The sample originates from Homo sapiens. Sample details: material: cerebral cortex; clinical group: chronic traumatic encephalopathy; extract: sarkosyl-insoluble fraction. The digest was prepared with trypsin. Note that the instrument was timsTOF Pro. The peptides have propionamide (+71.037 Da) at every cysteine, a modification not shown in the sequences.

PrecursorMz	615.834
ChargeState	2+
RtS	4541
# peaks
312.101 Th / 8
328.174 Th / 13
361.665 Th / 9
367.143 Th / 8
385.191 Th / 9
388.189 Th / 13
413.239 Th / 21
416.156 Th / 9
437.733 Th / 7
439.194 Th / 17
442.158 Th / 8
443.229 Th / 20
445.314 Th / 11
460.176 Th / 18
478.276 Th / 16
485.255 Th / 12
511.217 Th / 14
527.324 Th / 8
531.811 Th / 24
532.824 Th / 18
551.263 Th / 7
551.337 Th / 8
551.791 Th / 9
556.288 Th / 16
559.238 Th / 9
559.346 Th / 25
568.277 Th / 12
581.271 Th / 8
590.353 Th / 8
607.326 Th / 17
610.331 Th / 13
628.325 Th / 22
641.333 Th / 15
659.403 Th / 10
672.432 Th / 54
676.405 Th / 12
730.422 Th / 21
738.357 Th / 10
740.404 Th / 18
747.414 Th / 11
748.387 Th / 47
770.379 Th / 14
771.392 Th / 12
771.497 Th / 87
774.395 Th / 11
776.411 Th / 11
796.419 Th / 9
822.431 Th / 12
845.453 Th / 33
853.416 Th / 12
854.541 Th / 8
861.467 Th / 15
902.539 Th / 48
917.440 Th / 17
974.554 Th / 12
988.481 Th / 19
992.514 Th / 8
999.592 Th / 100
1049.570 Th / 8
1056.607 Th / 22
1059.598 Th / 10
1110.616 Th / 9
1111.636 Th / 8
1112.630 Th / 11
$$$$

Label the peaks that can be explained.
int. GPMV: 385.191
int. LDAL: 413.239
b4-H2O: 442.158
b5: 559.238
y5: 559.346
parent-NH3(2+): 607.326
y6: 672.432
y7: 771.497
y8: 902.539
y9: 999.592
y10: 1056.607

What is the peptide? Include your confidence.
CGPMVLDALIK, 0.99